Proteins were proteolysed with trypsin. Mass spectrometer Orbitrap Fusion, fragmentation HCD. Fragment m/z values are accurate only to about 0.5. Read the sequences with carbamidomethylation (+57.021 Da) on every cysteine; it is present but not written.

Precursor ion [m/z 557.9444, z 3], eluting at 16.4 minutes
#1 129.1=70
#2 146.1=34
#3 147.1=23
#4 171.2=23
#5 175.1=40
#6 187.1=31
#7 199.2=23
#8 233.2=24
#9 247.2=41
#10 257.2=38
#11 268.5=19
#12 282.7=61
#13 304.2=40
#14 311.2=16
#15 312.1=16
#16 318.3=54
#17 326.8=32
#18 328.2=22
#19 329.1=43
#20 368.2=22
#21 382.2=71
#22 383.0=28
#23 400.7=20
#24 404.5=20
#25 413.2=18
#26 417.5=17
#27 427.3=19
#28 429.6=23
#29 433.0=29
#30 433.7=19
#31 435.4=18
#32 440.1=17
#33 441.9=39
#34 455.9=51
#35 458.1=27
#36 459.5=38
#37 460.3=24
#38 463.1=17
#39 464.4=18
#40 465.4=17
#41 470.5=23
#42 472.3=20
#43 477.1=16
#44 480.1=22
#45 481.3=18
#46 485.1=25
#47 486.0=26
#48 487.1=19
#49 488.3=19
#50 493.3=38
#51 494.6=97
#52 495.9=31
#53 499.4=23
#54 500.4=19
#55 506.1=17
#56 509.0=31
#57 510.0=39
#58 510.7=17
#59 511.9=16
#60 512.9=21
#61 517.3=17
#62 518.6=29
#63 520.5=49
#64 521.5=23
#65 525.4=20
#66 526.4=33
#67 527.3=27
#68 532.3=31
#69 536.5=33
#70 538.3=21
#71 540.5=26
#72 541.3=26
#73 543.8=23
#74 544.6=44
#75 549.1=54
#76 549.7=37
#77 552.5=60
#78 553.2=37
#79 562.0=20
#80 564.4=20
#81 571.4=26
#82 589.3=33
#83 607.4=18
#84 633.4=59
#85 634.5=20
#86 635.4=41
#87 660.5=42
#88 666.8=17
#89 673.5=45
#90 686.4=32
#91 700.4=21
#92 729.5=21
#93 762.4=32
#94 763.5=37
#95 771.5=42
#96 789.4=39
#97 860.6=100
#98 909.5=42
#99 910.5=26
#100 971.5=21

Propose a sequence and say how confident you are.
ARQHAAQFETVEER
Match probability: 0.99

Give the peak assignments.
382.2 [b7^2], 282.7 [b5^2], 633.4 [y5], 318.3 [b6^2], 455.9 [b8^2], 520.5 [b9^2], 909.5 [y7], 247.2 [b4^2], 635.4 [b6], 304.2 [y2], 175.1 [y1], 493.3 [b4], 763.5 [b7], 762.4 [y6], 532.3 [y4], 328.2 [a3], 634.5 [y5 isotope], 564.4 [b5]

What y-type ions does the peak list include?
y1, y2, y4, y5, y6 and y7.

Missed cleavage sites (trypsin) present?
The chain stayed uncut after R2, which makes 1.

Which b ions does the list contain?
b4, b5, b6, b7, b8 and b9.

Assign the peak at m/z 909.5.
m/z 909.5 represents y7, namely the last 7 residues (FETVEER), charge 1+.